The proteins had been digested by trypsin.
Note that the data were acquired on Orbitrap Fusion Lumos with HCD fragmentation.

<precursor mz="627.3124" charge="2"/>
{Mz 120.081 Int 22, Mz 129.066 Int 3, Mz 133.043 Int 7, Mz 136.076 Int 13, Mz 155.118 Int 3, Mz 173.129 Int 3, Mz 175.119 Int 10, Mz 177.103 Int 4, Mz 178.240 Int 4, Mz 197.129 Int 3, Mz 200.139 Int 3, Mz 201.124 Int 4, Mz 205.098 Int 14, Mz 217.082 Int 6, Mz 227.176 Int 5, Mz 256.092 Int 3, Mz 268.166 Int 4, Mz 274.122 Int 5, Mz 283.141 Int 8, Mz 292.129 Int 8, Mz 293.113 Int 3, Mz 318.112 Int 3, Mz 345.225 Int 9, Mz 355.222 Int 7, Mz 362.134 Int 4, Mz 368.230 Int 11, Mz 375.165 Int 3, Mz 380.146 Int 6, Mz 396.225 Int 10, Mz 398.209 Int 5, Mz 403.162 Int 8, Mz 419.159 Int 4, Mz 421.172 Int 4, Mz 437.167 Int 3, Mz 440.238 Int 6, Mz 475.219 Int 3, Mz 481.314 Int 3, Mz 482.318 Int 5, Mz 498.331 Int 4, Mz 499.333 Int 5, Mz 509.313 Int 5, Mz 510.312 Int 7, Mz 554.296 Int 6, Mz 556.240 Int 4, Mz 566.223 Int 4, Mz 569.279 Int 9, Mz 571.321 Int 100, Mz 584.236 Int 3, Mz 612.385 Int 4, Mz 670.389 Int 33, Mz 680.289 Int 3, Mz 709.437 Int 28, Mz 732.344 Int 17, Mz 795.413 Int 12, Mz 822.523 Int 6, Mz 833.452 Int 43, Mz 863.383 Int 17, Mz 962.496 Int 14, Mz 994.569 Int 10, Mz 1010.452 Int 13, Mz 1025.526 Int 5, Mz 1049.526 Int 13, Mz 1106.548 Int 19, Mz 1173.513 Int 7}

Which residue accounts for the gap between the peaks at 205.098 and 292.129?
The separation is 87.031, consistent with serine (S) at residue mass 87.032.

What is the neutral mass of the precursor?
Evaluating 2 × (m/z − 1.00728) gives 1252.610 Da.

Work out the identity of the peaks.
175.119 y1, 345.225 y3, 571.321 y5, 670.389 y6, 833.452 y7, 962.496 y8, 1049.526 y9, 1106.548 y10, 205.098 b2, 292.129 b3, 421.172 b4, 584.236 b5, 554.296 y5-NH3, 274.122 b3-H2O, 403.162 b4-H2O, 566.223 b5-H2O, 177.103 a2, 556.240 a5, 197.129 int(VP), 217.082 int(SE), 293.113 int(EY), 362.134 int(SEY-H2O), 380.146 int(SEY), 437.167 int(GSEY), 120.081 immonium F, 136.076 immonium Y

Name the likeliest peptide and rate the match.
{"FGSEYVPEGLR": 0.99}

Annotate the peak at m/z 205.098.
At m/z 205.098: b2, corresponding to the first 2 residues (FG), charge 1+.

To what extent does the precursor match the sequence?
The calculated value is m/z 627.3117, and the resulting error is +1.2 ppm.